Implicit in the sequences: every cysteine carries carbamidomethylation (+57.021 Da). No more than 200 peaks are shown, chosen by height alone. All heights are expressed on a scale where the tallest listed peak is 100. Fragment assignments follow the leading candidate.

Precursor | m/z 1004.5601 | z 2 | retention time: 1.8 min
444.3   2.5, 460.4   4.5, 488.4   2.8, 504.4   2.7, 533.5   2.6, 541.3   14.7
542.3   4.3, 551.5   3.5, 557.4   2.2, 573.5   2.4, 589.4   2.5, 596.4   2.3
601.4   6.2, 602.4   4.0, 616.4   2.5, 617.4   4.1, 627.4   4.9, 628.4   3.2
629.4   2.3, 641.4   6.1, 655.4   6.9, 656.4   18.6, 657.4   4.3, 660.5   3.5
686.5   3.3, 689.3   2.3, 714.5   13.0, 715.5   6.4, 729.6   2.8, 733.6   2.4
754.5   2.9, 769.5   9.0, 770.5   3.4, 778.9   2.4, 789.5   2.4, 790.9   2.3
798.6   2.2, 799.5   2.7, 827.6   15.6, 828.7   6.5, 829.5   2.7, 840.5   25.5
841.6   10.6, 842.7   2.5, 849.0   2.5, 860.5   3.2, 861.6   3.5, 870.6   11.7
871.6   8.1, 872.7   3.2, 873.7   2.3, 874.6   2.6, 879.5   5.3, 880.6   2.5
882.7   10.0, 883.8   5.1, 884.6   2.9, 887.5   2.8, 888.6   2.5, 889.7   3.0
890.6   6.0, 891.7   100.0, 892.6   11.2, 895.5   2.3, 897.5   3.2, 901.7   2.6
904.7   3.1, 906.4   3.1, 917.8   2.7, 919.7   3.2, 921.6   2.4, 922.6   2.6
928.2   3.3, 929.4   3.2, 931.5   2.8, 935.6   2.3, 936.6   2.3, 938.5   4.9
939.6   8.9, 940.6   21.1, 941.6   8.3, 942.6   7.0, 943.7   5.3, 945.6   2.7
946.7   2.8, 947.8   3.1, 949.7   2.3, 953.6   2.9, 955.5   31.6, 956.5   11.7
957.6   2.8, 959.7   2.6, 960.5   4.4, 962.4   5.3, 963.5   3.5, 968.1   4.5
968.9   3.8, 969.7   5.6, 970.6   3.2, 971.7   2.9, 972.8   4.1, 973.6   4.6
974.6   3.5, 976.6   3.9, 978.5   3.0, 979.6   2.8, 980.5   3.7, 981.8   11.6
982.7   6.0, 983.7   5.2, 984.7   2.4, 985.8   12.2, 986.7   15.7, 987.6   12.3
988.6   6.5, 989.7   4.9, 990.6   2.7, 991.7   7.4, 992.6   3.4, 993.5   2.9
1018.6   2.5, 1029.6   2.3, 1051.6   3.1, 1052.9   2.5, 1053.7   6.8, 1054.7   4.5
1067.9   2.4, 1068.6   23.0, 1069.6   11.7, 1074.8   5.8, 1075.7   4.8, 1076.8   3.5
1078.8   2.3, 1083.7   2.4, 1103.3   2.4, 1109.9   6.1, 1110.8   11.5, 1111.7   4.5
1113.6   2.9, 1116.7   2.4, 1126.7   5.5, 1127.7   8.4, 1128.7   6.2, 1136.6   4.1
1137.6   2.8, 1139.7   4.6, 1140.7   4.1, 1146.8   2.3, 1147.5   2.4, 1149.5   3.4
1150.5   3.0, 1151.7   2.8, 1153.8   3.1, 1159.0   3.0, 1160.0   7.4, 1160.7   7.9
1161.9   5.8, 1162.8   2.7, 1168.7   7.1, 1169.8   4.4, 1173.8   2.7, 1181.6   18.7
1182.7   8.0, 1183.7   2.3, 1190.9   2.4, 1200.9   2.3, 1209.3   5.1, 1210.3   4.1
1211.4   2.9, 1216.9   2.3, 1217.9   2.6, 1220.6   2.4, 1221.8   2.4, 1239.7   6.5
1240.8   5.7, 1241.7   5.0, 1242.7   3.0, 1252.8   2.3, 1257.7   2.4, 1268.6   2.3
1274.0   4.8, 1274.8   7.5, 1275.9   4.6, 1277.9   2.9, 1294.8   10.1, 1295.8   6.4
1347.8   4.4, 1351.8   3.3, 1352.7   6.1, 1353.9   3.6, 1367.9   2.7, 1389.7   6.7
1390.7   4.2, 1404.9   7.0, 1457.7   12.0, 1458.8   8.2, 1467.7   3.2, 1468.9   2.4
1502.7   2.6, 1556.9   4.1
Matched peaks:
mz,ion
541.3,y4
656.4,y5
769.5,y6
840.5,y7
955.5,y8
1068.6,y9
1181.6,y10
1294.8,y11
1457.7,y12
1556.9,y13
891.7,y16++
551.5,b6
714.5,b7
827.6,b8
940.6,b9
1053.7,b10
1168.7,b11
1239.7,b12
882.7,y16-H2O++
922.6,b9-H2O
1221.8,b12-H2O
686.5,a7
799.5,a8
542.3,y4 13C
657.4,y5 13C
715.5,b7 13C
770.5,y6 13C
828.7,b8 13C
841.6,y7 13C
941.6,b9 13C
956.5,y8 13C
1054.7,b10 13C
1069.6,y9 13C
1169.8,b11 13C
1182.7,y10 13C
1240.8,b12 13C
1295.8,y11 13C
1458.8,y12 13C
Candidate peptides:
- LLPGAVYLLIDAIDTQHR, probability 0.99
Modifications: none
Molecular formula: C92H150N24O26
Residues whose order the peaks leave open: P3-A5, T15-R18

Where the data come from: The digestion used trypsin. Run on LTQ Orbitrap Velos. Fragment m/z values are accurate only to about 0.5.